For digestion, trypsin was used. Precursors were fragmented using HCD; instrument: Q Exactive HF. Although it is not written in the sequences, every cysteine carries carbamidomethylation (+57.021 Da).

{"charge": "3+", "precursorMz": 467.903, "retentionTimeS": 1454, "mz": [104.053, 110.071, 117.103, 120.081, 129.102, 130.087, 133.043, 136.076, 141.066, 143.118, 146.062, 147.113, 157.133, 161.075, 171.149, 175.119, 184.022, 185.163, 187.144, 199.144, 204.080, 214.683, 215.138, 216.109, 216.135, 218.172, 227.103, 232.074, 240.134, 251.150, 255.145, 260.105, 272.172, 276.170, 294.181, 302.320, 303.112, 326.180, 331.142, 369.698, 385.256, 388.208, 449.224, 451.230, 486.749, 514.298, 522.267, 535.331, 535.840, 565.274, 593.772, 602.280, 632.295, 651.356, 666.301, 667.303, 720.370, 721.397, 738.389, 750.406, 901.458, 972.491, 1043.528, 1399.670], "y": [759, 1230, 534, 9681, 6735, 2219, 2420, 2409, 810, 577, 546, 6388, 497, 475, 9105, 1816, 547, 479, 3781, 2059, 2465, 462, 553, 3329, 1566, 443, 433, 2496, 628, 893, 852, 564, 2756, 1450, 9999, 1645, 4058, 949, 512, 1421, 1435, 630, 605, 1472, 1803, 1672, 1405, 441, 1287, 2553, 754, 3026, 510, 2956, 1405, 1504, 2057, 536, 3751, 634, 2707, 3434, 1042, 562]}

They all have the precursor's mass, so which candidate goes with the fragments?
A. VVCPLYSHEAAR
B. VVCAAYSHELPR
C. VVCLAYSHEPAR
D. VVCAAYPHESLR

B, sequence VVCAAYSHELPR. Matched b and y ions per candidate: 5 for A, 16 for B, 5 for C and 11 for D.

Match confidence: 99%
Annotated peaks: Imm-H at 110.07 | Imm-C(cam) at 133.04 | Imm-Y at 136.08 | a2 at 171.15 | y1 at 175.12 | b2 at 199.14 | y2-NH3 at 255.15 | y2 at 272.17 | CAA internal at 303.11 | y5^2 at 326.18 | VCA internal at 331.14 | y6^2 at 369.70 | y3 at 385.26 | y7^2 at 451.23 | y8^2 at 486.75 | y4 at 514.30 | y9^2 at 522.27 | y10-NH3^2 at 593.77 | y10^2 at 602.28 | y5 at 651.36 | y6 at 738.39 | y7 at 901.46 | y8 at 972.49 | y9 at 1043.53